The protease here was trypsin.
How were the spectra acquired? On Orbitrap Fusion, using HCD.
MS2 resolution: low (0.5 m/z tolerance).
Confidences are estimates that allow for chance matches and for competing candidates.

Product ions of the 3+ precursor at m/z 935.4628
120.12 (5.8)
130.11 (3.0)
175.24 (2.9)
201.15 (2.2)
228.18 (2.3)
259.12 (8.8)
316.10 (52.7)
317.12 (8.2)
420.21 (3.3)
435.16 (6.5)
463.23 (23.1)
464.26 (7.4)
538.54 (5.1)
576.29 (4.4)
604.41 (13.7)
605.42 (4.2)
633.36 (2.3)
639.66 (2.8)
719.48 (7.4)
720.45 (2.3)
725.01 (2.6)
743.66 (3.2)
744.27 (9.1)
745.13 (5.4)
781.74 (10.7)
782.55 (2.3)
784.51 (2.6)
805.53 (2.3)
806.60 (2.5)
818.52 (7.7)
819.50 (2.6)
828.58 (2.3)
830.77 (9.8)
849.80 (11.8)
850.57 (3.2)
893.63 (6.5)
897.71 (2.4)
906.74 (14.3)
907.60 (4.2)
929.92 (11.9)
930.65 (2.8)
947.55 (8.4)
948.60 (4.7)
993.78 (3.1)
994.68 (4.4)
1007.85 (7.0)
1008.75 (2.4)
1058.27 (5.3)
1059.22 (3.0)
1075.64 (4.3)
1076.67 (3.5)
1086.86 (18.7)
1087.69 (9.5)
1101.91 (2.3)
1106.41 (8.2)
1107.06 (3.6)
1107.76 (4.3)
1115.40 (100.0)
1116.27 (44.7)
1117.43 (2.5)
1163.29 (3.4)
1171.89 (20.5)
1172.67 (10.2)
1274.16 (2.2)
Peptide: [Formyl]-VMGFIGGTSDRPAPISDKEVDAIMNR - fairly confident
Formula: C119H194N34O40S2
Precursor error: +1.2 ppm
Share of listed intensity explained: 65%
Cleavages seen: 15 of 25
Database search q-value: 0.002
Neutral mass: 2803.367 Da
Peak annotations: imm(F) (120.12); y1 (175.24); b2 (259.12); b3 (316.10); y3 (420.21); b4 (463.23); b4 13C (464.26); y9++ (538.54); b5 (576.29); y5 (604.41); b6 (633.36); y6 (719.48); y6 13C (720.45); y22+++ (781.74); y7 (818.52); y15++ (828.58); y23+++ (830.77); y24+++ (849.80); y16++ (906.74); y8 (947.55); y8 13C (948.60); y19++ (1058.27); y9 (1075.64); y9 13C (1076.67); y20++ (1086.86); y21-H2O++ (1106.41); y21++ (1115.40); y22++ (1171.89)